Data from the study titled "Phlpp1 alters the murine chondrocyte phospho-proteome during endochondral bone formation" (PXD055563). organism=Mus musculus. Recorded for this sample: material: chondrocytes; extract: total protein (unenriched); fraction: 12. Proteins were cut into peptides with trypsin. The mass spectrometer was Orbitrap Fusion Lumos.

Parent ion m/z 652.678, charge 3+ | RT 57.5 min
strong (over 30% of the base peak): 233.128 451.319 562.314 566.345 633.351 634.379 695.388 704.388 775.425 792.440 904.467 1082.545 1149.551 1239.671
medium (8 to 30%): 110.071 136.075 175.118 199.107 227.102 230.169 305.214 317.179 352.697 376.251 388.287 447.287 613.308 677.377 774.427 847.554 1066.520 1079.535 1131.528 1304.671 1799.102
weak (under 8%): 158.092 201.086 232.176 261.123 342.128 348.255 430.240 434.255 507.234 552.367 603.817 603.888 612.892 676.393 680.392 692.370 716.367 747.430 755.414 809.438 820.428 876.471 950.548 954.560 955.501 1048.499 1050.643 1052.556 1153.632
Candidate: [+304.2071]-AADAAAEPYPEDK[+304.2071] (confidence 99%)
Formula: C74[13C]14H136N16[15N]4O29; Monoisotopic mass: 1955.0133 Da; Share of listed intensity explained: 55%; Bond coverage: 12 of 12; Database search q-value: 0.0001; Source protein: Calcium uptake protein 1, mitochondrial (Micu1, Q8VCX5); Organism: Mus musculus; Observed mass: 1955.012 Da; Order not shown by the fragments: none
Explained peaks:
Imm-Y	136.075
int(EP-CO)	199.107
int(AE)	201.086
int(EP)	227.102
int(PY-CO)	233.128
int(PY)	261.123
cleaved tag	305.214
int(PED)	342.128
a1	348.255
b1	376.251
b2	447.287
y1	451.319
b3	562.314
y2	566.345
b4	633.351
a5	676.393
y3-H2O	677.377
y3	695.388
b5	704.388
a6	747.430
y4-H2O	774.427
b6	775.425
y4	792.440
a7	876.471
b7	904.467
y5	955.501
y6	1052.556